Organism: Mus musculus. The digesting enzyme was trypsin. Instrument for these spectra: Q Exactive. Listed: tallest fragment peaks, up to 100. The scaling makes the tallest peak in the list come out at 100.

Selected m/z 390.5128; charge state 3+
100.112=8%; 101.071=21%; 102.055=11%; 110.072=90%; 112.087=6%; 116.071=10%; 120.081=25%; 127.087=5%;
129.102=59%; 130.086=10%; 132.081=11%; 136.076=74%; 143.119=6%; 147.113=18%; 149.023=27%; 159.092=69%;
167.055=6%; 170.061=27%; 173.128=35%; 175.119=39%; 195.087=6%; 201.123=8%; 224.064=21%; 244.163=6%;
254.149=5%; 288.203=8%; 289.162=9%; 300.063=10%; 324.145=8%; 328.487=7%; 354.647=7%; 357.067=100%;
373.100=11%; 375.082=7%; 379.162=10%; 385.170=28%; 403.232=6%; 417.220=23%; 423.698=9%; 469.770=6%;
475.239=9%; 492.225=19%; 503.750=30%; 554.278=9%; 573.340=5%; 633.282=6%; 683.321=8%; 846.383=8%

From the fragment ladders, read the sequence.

The precursor at m/z 390.5128, charge 3+, has a neutral mass of 1168.517 Da.

Start at 19.018 (water plus a proton) and follow the y series from the C-terminus:
y1 175.119: +156.101 = R
y2 289.162: +114.043 = N
y3 417.220: +128.058 = Q
y4 554.278: +137.058 = H
y5 683.321: +129.043 = E
y6 846.383: +163.062 = Y
From the final y ion to the whole peptide (MH+): 323.14 = a gap that fits H + W (order open)

These singly charged ions give only part of the sequence: <gap 323.14>YEHQNR.

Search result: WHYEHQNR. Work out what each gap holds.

The gap of 323.14 is WH, calculated 323.138.
The whole peptide comes to 1168.516 Da, against 1168.517 measured.

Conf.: 99%
Marked peaks:
imm. Q	101.071
imm. E	102.055
imm. H	110.072
imm. R-NH3	112.087
imm. Y	136.076
imm. W	159.092
y1	175.119
y2	289.162
b2	324.145
y7(3+)	328.487
y3	417.220
y6(2+)	423.698
y7(2+)	492.225
y4	554.278
y5	683.321
y6	846.383